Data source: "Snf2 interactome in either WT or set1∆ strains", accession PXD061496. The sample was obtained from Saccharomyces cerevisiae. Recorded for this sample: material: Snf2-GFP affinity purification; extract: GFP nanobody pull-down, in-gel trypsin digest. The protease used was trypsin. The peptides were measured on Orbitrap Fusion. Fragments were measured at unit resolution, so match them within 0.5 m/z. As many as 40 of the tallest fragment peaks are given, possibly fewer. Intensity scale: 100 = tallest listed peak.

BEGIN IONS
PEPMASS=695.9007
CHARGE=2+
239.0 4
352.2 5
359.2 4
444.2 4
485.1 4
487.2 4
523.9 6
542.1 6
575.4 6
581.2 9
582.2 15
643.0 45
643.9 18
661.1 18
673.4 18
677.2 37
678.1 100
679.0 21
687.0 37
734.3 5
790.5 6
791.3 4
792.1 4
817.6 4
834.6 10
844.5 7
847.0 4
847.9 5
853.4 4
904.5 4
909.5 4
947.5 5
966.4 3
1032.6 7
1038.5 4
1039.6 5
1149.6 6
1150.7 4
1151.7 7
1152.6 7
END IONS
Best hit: none found
Precursor neutral mass: 1389.787 Da